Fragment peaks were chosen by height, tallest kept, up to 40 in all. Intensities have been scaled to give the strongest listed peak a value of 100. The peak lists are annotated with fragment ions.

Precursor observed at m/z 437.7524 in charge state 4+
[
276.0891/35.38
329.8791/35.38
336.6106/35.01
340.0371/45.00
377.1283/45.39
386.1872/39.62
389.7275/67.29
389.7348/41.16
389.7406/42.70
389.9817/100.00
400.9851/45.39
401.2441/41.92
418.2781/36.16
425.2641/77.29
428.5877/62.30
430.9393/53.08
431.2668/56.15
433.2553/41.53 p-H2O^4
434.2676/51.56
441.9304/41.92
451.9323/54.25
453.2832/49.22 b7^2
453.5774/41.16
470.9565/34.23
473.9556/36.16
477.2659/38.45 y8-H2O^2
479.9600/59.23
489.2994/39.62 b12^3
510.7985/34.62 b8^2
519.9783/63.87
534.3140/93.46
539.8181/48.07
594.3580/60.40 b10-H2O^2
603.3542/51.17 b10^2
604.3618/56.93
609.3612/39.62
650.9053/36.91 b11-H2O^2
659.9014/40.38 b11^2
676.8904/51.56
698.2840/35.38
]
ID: HLRKLEKDGKIFYT, 90%
Modified residues: none
Calculated mass: 1746.9781 Da
Bonds covered: 5 of 13
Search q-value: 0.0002
From protein: Endoribonuclease LACTB2 (Lactb2, Q99KR3)
Location: 264-277
Order not shown by the fragments: H1-K7, G9-K10, Y13-T14

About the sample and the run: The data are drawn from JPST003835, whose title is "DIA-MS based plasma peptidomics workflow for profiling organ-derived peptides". Source species: Mus musculus. Sample conditions: material: kidney; extract: endogenous peptide extract. Peptides analyzed as is, no protease digest. Measurements were performed with timsTOF HT as the instrument.